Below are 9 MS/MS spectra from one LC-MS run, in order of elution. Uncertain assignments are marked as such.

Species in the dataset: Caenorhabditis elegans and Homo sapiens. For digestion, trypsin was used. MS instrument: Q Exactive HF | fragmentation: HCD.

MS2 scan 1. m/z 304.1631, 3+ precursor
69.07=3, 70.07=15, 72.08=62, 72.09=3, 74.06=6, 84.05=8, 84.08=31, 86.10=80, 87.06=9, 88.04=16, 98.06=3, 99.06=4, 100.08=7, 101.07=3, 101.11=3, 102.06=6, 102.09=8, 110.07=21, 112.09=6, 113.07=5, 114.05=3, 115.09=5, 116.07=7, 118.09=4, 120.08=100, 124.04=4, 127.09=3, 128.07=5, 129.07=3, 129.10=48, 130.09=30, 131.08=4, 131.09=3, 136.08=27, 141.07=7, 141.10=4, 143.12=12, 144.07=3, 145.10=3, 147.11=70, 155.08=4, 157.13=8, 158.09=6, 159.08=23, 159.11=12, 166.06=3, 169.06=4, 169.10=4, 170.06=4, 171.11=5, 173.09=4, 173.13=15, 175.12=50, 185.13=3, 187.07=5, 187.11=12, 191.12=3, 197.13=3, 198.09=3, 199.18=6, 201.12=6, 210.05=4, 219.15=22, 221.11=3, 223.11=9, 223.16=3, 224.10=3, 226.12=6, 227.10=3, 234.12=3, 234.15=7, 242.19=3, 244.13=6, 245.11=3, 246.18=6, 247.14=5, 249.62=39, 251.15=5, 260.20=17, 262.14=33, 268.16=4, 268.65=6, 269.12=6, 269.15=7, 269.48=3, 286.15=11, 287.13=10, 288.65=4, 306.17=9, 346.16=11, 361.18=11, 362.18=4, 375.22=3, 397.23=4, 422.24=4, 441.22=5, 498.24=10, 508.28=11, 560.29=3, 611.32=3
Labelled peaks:
ion	m/z
imm. L/I	86.10
y1+	175.12
y4++	249.62
a2+	159.08
imm. H	110.07
a1+	88.04
y2-H2O+	286.15
y3+	361.18
y2-NH3+	287.13
y4+	498.24
y5++	306.17
imm. E-H2O	84.05
imm. E	102.06
imm. R-NH3	112.09
y1-NH3+	158.09
b2+	187.07
b2-H2O+	169.06
y5+	611.32
Best match: DAILHGER (uncertain, 60%)

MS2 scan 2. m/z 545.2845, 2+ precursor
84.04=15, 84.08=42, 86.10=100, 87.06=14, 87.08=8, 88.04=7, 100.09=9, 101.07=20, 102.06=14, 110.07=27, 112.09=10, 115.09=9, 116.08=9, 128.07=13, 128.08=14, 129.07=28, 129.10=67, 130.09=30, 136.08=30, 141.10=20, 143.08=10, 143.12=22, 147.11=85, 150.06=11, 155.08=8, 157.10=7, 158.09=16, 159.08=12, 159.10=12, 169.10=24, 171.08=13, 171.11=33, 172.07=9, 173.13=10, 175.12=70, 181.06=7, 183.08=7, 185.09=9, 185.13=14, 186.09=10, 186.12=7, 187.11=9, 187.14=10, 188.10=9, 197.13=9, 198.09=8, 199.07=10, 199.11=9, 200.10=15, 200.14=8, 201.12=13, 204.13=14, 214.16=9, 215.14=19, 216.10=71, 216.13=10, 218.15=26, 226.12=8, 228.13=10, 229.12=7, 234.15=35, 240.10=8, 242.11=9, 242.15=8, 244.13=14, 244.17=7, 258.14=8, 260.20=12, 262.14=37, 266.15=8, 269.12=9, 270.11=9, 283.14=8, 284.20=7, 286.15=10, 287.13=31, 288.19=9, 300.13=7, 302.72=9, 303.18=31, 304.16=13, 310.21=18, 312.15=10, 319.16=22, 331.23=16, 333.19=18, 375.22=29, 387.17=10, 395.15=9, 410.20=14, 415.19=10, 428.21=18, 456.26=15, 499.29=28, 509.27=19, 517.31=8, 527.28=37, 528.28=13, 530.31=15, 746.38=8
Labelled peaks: no ion series assigned
Best match: no confident match

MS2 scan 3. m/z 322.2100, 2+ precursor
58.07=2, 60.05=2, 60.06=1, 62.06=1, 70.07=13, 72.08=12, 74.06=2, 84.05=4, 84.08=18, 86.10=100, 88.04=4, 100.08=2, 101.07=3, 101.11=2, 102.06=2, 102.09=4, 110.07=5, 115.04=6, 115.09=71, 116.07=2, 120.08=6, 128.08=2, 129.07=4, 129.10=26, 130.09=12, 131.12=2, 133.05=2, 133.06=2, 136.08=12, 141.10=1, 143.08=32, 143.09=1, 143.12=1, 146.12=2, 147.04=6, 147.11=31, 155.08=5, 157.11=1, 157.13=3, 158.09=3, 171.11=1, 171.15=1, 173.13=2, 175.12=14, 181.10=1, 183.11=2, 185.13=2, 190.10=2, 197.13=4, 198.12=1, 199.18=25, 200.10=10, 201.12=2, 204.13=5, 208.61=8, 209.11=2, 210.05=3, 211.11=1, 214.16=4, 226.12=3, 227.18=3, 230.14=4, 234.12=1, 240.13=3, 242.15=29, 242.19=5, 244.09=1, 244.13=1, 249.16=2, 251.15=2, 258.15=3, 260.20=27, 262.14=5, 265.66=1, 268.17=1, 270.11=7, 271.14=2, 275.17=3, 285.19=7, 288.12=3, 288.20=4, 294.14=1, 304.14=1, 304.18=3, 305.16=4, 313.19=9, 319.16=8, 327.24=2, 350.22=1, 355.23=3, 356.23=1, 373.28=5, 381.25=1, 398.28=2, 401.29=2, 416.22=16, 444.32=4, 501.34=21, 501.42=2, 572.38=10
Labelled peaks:
ion	m/z
imm. L/I	86.10
a2+	115.09
b2+	143.08
y1+	147.11
GAI internal	242.15
y2+	260.20
y1-H2O+	129.10
IL-CO internal	199.18
y5+	501.34
imm. K-NH3	84.08
y1-NH3+	130.09
b3+	200.10
y6+	572.38
AGAI internal	313.19
y3+	373.28
y2-H2O+	242.19
AG internal	129.07
y4+	444.32
GAIL internal	355.23
AG-CO internal	101.07
IL internal	227.18
AI-CO internal	157.13
imm. K	101.11
b4+	271.14
AI internal	185.13
Best match: AAGAILK (probable, 85%)
Formula: C29H54N8O8 | Intensity explained: 64%

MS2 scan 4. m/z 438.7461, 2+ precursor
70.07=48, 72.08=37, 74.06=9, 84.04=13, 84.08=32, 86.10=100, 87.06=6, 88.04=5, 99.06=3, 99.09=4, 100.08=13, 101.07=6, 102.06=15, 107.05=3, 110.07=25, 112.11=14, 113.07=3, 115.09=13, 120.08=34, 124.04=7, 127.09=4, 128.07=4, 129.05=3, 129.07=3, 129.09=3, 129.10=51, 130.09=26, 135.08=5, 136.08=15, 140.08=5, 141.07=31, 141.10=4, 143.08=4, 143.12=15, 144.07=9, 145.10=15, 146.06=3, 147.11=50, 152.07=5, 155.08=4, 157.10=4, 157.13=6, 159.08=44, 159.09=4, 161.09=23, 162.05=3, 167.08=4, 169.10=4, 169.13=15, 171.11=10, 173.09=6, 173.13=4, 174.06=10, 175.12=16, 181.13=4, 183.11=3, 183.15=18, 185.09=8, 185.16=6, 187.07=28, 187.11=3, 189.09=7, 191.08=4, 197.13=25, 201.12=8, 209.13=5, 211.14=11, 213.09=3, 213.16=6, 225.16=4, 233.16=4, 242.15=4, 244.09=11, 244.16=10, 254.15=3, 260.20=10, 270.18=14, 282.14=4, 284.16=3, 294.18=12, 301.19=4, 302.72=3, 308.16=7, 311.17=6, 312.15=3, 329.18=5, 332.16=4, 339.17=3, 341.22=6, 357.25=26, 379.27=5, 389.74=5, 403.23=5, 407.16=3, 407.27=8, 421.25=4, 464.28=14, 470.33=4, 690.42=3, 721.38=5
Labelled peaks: no ion series assigned
Best match: none found

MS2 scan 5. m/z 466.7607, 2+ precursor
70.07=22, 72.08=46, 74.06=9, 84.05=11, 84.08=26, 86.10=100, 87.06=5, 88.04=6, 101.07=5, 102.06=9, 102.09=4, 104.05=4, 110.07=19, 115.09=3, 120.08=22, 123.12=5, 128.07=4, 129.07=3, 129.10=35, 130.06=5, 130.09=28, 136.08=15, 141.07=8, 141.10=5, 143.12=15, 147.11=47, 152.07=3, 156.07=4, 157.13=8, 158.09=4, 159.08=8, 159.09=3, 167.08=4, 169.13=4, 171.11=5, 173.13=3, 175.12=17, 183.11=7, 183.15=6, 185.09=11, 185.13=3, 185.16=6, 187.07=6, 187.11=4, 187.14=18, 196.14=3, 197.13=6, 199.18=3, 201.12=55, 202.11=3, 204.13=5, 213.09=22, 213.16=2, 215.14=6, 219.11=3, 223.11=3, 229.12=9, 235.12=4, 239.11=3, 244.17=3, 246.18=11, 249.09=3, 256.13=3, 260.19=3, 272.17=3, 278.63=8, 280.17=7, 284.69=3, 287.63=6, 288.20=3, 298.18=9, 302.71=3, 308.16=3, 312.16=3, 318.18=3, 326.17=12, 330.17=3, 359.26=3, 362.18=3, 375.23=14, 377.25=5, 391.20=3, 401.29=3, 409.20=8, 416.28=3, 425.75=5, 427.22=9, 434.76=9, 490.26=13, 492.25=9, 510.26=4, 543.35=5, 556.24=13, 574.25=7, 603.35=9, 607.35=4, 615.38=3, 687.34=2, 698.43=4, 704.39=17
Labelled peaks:
ion	m/z
imm. L/I	86.10
y1+	147.11
imm. V	72.08
y1-H2O+	129.10
y1-NH3+	130.09
imm. K-NH3	84.08
imm. P	70.07
b5-H2O+	556.24
y2+	246.18
imm. E-H2O	84.05
imm. E	102.06
b4+	427.22
parent-CH4SO++	434.76
y5+	603.35
b4-H2O+	409.20
b5+	574.25
imm. M	104.05
b5-CH4SO+	510.26
y3+	359.26
b3-H2O+	312.16
b3+	330.17
b6+	687.34
Best match: SELPM(ox)IVK (outside chance, 35%); DLTLDSLR (outside chance, 35%)
More than one sequence is compatible with the scan.

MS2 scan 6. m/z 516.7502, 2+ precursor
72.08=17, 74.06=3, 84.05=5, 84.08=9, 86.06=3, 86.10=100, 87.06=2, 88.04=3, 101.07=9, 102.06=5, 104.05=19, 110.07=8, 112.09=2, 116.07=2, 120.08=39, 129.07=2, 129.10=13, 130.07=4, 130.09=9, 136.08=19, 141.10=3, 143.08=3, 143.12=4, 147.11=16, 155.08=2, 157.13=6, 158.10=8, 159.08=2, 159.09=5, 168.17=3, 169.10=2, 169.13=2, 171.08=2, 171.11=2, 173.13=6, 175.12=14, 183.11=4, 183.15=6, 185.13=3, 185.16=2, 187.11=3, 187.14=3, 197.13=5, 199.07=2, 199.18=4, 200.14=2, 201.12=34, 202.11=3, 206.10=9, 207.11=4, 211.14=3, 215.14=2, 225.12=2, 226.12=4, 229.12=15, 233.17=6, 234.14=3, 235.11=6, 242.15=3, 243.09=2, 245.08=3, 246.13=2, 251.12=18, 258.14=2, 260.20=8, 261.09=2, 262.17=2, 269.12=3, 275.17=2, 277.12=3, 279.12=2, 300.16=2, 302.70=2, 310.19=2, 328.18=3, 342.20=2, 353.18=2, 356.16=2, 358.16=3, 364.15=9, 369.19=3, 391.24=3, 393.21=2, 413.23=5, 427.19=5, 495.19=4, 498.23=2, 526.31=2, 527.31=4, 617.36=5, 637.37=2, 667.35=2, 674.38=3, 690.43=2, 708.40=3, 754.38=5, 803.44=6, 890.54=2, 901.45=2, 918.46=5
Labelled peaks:
ion	m/z
imm. L/I	86.10
imm. F	120.08
imm. M	104.05
a2+	251.12
y1+	147.11
y1-H2O+	129.10
imm. K-NH3	84.08
SFE internal	364.15
y1-NH3+	130.09
y2+	260.20
imm. E-H2O	84.05
y6+	754.38
imm. E	102.06
SFEM internal	495.19
y6-NH3++	369.19
y3+	391.24
b2+	279.12
y7+	901.45
y5+	667.35
Best match: MFSFEMIK (probable, 85%)
Formula: C48H73N9O12S2 | Intensity explained: 44%

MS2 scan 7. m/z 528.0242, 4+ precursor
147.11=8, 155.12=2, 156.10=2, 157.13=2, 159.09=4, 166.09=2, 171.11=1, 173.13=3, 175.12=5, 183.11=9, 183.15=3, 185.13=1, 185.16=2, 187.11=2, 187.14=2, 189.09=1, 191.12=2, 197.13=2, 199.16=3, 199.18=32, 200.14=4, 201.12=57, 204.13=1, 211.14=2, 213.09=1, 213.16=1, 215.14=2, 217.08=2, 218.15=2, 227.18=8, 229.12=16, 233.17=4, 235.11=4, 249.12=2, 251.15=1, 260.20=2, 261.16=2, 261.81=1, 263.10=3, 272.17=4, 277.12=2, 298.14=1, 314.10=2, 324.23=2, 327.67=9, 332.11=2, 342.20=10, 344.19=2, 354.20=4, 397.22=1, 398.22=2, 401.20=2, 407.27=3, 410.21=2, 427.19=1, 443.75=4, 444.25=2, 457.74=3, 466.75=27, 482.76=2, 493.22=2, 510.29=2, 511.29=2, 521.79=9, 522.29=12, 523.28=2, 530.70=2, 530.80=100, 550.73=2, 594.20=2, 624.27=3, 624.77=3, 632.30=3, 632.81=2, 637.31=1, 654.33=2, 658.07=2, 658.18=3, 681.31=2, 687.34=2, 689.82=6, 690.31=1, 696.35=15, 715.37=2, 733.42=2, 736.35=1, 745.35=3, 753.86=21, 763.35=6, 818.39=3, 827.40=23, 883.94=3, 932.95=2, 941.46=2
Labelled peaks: no ion series assigned
Best match: no peptide assigned

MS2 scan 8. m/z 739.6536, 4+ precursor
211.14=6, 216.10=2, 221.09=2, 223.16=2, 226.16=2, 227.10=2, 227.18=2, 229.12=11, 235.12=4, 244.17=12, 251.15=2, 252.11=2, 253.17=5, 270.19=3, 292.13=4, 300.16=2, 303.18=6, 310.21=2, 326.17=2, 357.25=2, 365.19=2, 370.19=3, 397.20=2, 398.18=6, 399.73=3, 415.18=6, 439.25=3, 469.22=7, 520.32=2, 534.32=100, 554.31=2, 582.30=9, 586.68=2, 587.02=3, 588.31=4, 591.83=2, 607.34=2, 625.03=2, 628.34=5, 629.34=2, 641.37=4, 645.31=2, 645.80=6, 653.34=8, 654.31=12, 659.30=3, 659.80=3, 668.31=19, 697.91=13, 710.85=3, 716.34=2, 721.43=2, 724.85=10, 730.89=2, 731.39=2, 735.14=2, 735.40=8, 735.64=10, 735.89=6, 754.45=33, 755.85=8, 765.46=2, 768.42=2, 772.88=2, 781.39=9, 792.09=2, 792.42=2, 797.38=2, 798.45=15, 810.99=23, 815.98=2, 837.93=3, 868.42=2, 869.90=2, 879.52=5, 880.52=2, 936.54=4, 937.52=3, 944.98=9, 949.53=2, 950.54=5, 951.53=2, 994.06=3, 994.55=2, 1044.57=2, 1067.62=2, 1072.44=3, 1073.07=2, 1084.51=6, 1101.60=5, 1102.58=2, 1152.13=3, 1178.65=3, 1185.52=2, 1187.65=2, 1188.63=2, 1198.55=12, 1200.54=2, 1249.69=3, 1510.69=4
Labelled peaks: no ion series assigned
Best match: unknown
A peptide near this m/z would explain some peaks: DIADITQSIYIPK, charge 2, m/z 738.90; its peaks: b2+ 229.12, y2+ 244.17, b3+ 300.16, y3+ 357.25, b4+ 415.18, y4+ 520.32, y8+ 949.53

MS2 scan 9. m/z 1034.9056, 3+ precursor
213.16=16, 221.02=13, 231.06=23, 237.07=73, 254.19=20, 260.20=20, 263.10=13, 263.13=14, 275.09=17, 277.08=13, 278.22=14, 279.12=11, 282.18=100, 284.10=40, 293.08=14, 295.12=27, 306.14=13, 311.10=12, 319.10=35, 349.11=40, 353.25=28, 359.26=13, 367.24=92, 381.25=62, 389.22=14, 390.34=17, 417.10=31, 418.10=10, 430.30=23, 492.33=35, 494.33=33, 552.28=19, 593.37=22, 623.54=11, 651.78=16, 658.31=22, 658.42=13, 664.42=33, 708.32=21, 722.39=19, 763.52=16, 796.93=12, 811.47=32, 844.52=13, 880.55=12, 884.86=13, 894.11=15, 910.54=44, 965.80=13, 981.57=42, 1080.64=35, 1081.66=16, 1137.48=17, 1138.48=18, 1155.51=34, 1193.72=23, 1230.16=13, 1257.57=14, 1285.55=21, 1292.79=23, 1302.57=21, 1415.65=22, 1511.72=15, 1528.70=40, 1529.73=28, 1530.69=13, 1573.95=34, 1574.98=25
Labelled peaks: no ion series assigned
Best match: no reliable match